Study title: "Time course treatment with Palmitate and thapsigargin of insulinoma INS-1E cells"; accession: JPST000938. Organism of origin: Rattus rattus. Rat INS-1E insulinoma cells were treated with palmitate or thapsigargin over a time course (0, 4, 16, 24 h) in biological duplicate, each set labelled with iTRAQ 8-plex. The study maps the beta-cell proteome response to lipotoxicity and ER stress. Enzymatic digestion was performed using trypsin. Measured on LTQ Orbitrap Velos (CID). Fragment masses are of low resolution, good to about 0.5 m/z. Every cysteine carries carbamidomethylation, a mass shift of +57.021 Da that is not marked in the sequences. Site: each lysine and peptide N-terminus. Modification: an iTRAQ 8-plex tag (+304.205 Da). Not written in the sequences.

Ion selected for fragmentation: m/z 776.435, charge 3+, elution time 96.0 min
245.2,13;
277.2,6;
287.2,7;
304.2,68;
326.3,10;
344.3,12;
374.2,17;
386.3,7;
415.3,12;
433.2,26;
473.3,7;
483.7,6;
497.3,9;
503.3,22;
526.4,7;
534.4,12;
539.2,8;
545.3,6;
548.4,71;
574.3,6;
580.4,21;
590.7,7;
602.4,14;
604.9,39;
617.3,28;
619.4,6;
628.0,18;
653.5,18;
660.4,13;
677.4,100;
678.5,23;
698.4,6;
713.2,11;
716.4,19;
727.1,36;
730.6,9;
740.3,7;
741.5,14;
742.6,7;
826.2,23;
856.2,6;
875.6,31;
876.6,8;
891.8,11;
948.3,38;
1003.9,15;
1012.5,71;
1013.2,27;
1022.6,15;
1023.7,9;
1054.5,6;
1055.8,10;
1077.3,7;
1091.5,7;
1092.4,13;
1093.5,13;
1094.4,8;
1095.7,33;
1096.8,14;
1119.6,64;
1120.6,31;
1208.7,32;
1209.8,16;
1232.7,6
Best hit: QLAILTELPFVVPFEER plus a sodium ion in place of a proton (+21.982 Da), site not determined, 90%
Assignments: 304.2 [y2]; 433.2 [y3]; 580.4 [y4]; 677.4 [y5]; 875.6 [y7]; 1022.6 [y8]; 1119.6 [y9]; 1232.7 [y10]; 856.2 [y14(2+)]; 891.8 [y15(2+)]; 730.6 [b4]; 1095.7 [b7]; 548.4 [b7(2+)]; 1208.7 [b8]; 604.9 [b8(2+)]; 653.5 [b9(2+)]; 727.1 [b10(2+)]; 826.2 [b12(2+)]; 1012.5 [b15(2+)]; 1077.3 [b16(2+)]; 287.2 [y2-NH3]; 415.3 [y3-H2O]; 660.4 [y5-NH3]; 617.3 [b3 or y10(2+)]; 948.3 [b14(2+) or y16(2+)]; 678.5 [y5 isotope]; 876.6 [y7 isotope]; 1023.7 [y8 isotope]; 1096.8 [b7 isotope]; 1120.6 [y9 isotope]; 1209.8 [b8 isotope]